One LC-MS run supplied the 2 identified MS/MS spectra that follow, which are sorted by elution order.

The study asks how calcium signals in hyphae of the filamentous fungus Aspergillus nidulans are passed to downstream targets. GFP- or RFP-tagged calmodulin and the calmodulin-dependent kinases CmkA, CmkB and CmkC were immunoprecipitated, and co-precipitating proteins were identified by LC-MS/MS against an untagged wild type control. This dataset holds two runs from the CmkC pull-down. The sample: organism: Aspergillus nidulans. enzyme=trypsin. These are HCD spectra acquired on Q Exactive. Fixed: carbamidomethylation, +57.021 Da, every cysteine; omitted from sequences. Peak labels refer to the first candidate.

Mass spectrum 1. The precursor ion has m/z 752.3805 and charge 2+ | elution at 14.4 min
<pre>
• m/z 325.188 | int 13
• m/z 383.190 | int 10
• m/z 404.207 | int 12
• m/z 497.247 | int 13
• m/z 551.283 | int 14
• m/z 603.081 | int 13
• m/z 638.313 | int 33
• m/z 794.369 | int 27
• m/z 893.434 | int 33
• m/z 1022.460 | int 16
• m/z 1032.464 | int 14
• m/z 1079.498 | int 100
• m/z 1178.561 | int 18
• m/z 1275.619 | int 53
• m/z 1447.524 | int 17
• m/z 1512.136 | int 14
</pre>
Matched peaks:
  404.21 y3+ +EQK
  551.28 y4+ +F
  794.37 y6+ +NE
  893.43 y7+ +V
  1022.46 y8+ +E
  1079.50 y9+ +G
  1178.56 y10+ +V
  1275.62 y11+ +P
  638.31 y11++
  325.19 b3+ +INP
  383.19 internal PVGE
Candidate: INPVGEVNEFEQK with an M+1 precursor
Estimated probability: 99%
Other possibilities: none
Mods: none; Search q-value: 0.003; Precursor neutral mass: 1502.746 Da (M+1 peak)

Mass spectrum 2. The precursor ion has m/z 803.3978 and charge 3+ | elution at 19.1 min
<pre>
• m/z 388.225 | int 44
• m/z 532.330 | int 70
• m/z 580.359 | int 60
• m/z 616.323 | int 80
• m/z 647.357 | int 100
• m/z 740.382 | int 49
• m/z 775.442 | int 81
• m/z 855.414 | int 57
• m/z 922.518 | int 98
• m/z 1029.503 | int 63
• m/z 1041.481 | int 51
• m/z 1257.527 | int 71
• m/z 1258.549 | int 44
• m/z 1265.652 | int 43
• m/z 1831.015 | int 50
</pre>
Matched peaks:
  532.33 y4+
  647.36 y5+ +D
  775.44 y6+ +K
  388.23 y6++
  922.52 y7+ +F
  1265.65 y10+ +DEV
  580.36 b5+
  740.38 b6+ +C
  855.41 b7+ +D
  1041.48 b9+ +GE
Candidate: NRPIVCDGETDEVFKDLMLR with an M+1 precursor
Estimated probability: 90%
Other possibilities: none
Mods: only the fixed ones; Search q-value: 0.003; Precursor neutral mass: 2407.172 Da (M+1 peak)